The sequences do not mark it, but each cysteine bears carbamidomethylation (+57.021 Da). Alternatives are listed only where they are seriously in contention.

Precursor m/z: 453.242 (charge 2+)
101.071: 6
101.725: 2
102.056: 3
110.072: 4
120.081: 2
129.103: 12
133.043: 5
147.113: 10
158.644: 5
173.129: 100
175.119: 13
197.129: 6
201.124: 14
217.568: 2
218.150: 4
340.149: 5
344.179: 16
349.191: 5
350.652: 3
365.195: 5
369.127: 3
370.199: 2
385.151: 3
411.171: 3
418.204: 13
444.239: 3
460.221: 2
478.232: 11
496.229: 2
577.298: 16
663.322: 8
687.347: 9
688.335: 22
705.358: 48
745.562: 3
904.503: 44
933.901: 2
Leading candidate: SIQVEMAK
How sure: very strong
Backbone bonds with an ion: 6 of 7; Source protein: Betaine aldehyde dehydrogenase (betB, Q7AH91); Taxon: Escherichia coli; Observed mass: 904.469 Da
Matched peaks: 173.13 [a(2)], 705.36 [y(6)], 688.34 [b(6)], 577.30 [y(5)], 344.18 [y(6)-18^2], 201.12 [b(2)], 129.10 [y(1)-18], 478.23 [y(4)], 147.11 [y(1)], 687.35 [y(6)-18], 101.07 [immonium Q], 349.19 [y(3)], 218.15 [y(2)], 444.24 [precursor-18^2], 102.06 [immonium E], 460.22 [y(4)-18]

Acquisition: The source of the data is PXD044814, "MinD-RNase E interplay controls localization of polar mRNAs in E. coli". This sample is of Escherichia coli origin. Sample details: strain: chi1488 (minicell-producing); material: minicells (cell poles); extract: anti-GFP pull-down of MS2-GFP-bound RNA, on-bead tryptic digest. Enzyme: trypsin. Instrument of acquisition: Q Exactive Plus. Fragments with a clear isotope pattern were recalculated as singly charged ions.